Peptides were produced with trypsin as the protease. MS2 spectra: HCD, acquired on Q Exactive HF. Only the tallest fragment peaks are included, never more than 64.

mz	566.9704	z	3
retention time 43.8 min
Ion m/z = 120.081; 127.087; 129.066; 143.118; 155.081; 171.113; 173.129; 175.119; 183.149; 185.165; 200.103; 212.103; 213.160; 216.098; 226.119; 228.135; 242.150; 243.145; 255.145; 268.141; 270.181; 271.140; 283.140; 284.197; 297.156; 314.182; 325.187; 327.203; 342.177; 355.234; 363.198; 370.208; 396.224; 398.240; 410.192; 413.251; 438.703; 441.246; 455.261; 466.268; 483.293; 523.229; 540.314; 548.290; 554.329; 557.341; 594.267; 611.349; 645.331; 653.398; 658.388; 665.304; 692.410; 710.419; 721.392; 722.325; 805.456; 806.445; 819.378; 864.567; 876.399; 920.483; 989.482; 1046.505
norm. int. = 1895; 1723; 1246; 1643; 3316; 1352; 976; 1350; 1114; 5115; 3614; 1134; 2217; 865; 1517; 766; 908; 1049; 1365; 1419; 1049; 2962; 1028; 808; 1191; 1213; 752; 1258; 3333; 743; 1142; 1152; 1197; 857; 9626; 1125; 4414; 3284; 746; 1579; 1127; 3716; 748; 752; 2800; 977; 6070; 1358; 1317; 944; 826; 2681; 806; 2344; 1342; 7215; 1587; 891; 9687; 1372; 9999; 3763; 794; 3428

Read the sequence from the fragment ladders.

The neutral mass of the precursor (m/z 566.9704, 3+) is 1697.889 Da.

y ladder as read from the C-terminus, with water plus a proton (19.018) as the base:
y1 175.119: +156.101 = R
y3 363.198: +188.079 = a mass that would fit G + M, or S + T
y4 523.229: +160.031 = C(+57.02)
y5 594.267: +71.038 = A
y6 665.304: +71.037 = A
y7 722.325: +57.021 = G
y8 819.378: +97.053 = P
y9 876.399: +57.021 = G
y10 989.482: +113.083 = L/I
y11 1046.505: +57.023 = G
Between the last y ion and the whole peptide (MH+): 652.39 = a gap, left open

Starting from a proton (1.007), the b series reads from the N-terminus:
b 129.066: +128.059 = a mass that would fit Q, or A + G
b 200.103: +71.037 = A
b 271.140: +71.037 = A
b 342.177: +71.037 = A
b 441.246: +99.069 = V
b 554.329: +113.083 = L/I
b 653.398: +99.069 = V
b 710.419: +57.021 = G

Partial sequence: [128.059]AAAVLVGLGPGAAC[Carbamidomethyl][188.079]R. Any L could be I.

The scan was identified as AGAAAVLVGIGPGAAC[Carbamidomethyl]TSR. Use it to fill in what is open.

128.059 = AG (calculated 128.059)
188.079 = TS (calculated 188.080)
Whole peptide: calculated 1697.888 Da, measured 1697.889.

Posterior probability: 99%
Fragment matches: 175.119 = y1, 363.198 = y3, 523.229 = y4, 594.267 = y5, 665.304 = y6, 722.325 = y7, 819.378 = y8, 410.192 = y8²⁺, 876.399 = y9, 438.703 = y9²⁺, 989.482 = y10, 1046.505 = y11, 129.066 = b2, 200.103 = b3, 271.140 = b4, 342.177 = b5, 441.246 = b6, 554.329 = b7, 653.398 = b8, 710.419 = b9, 692.410 = b9-H2O, 243.145 = a4, 314.182 = a5, 413.251 = a6, 127.087 = internal GP-CO, 143.118 = internal AV-CO, 155.081 = internal GP, 171.113 = internal AV, 185.165 = internal VL-CO, 212.103 = internal GPG, 213.160 = internal VL, 226.119 = internal PGA, 228.135 = internal GIG, 242.150 = internal AAV, 270.181 = internal LVG, 283.140 = internal GPGA, 284.197 = internal AVL, 297.156 = internal PGAA, 325.187 = internal GIGP, 327.203 = internal VGIG, 355.234 = internal AAVL